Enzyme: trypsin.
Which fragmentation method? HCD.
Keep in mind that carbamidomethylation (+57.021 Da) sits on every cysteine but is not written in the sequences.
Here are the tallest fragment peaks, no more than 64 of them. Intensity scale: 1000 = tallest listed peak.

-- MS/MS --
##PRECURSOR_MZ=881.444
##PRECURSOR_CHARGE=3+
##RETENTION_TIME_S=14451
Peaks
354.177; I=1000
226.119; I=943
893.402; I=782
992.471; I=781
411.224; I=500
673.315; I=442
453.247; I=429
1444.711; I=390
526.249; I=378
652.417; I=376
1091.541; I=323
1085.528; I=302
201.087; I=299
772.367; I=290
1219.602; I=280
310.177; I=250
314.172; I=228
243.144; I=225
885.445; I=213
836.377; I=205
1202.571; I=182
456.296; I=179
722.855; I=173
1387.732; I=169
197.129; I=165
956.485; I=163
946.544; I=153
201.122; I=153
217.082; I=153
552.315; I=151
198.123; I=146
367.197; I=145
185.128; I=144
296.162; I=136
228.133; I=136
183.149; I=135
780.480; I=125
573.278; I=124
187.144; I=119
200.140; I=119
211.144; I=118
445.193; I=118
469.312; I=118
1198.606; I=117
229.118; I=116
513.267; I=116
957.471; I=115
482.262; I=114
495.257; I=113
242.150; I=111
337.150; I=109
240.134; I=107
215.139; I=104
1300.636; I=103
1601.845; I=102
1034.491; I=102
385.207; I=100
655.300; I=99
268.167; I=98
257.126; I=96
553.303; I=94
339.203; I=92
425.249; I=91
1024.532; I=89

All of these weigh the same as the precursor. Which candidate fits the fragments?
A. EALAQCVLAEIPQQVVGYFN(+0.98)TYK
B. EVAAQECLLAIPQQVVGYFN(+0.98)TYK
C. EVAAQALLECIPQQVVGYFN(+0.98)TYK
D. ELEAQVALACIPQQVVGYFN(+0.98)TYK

Choice A (EALAQCVLAEIPQQVVGYFN(+0.98)TYK).

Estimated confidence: 0.99
Assignments: 183.149 = int(IP-CO) | 185.128 = int(AL) | 198.123 = int(PQ-CO) | 200.140 = int(QV-CO) | 201.087 = b2 | 211.144 = int(IP) | 217.082 = int(N(+0.98)T) | 226.119 = int(PQ) | 228.133 = int(QV) | 257.126 = int(QQ) | 296.162 = b3-H2O | 310.177 = y2 | 314.172 = b3 | 339.203 = int(IPQ) | 354.177 = int(PQQ) | 367.197 = b4-H2O | 385.207 = b4 | 411.224 = y3 | 453.247 = int(PQQV) | 495.257 = b5-H2O | 513.267 = b5 | 526.249 = y4 | 552.315 = int(PQQVV) | 673.315 = y5 | 722.855 = y12++ | 772.367 = b7 | 836.377 = y6 | 885.445 = b8 | 893.402 = y7 | 956.485 = b9 | 992.471 = y8 | 1085.528 = b10 | 1091.541 = y9 | 1198.606 = b11 | 1202.571 = y10-NH3 | 1219.602 = y10 | 1444.711 = y12